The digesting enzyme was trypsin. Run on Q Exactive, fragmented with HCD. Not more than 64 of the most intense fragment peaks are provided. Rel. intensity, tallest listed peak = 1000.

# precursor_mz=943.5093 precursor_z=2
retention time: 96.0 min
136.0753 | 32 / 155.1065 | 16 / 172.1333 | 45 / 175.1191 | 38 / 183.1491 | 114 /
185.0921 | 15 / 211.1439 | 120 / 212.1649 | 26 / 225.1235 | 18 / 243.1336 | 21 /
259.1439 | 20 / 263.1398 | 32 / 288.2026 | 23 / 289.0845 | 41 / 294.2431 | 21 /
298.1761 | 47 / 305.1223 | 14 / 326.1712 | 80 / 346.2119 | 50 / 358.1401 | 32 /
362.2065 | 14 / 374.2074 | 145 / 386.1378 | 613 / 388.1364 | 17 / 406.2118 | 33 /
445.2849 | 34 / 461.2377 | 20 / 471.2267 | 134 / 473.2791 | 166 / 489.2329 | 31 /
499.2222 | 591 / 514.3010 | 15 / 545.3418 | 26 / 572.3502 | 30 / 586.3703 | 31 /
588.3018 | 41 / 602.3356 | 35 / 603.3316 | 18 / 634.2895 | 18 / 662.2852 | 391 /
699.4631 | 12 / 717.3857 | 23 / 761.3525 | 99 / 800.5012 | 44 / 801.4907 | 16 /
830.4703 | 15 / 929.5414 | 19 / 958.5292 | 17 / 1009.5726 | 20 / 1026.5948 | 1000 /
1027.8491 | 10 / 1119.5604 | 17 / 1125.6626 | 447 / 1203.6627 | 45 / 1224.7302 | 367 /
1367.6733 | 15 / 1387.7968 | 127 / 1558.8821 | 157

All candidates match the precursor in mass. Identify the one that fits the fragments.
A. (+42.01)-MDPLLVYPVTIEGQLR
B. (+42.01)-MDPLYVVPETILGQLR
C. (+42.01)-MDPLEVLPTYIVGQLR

B, namely (+42.01)-MDPLYVVPETILGQLR.

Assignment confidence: confident
Peaks accounted for: {"y(1)": 175.1191, "y(2)": 288.2026, "y(4)": 473.2791, "y(5)": 586.3703, "y(7)": 800.5012, "y(8)": 929.5414, "y(9)": 1026.5948, "y(10)": 1125.6626, "y(11)": 1224.7302, "y(12)": 1387.7968, "b(2)": 289.0845, "b(3)": 386.1378, "b(4)": 499.2222, "b(5)": 662.2852, "b(6)": 761.3525, "y(9)-NH3": 1009.5726, "a(3)": 358.1401, "a(4)": 471.2267, "a(5)": 634.2895, "int PL-CO": 183.1491, "int PL": 211.1439, "int YV": 263.1398, "int DPL": 326.1712, "int YVV": 362.2065, "int PLY": 374.2074, "int DPLY": 489.2329, "imm. Y": 136.0753}